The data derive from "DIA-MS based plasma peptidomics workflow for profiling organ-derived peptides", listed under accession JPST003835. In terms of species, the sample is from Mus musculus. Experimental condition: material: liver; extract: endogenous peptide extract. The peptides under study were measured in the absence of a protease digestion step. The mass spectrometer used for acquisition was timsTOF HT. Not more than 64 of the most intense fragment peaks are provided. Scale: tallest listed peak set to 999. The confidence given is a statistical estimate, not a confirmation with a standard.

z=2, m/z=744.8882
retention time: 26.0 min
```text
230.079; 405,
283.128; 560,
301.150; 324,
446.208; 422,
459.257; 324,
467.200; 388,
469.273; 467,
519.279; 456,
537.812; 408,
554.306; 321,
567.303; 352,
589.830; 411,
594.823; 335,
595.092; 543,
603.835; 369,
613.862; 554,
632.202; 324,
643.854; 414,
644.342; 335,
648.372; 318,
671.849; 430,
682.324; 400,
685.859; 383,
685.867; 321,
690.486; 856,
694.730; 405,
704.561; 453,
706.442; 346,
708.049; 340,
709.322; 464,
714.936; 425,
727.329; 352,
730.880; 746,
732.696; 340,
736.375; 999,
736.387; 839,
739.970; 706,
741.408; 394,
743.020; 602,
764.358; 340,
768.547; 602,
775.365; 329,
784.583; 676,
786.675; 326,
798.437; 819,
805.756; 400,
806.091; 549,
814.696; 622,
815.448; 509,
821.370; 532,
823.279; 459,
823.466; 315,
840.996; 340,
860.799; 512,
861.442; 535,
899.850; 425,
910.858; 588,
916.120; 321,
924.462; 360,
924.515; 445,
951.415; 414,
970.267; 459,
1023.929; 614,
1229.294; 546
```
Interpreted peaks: 283.128 y(2) +YT, 823.466 y(7), 924.515 y(8) +T, 594.823 y(10) 2+ +YT, 301.150 b(3) +QAT, 603.835 b(11) 2+, 671.849 y(12)-H2O 2+, 446.208 b(4)-H2O, 736.375 precursor-NH3 2+
Match: QATYTTTRLGIYT (fairly confident)
Elemental formula: C66H105N17O22; Theoretical neutral mass: 1487.7620 Da; Precursor mass error: -0.1 ppm; Bond coverage: 4 of 12; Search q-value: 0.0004; From protein: Mitochondrial 2-oxoglutarate/malate carrier protein (Slc25a11, Q9CR62); Organism: Mus musculus; Residues whose order the peaks leave open: Q1-T3, Y4-T5, T7-I11, Y12-T13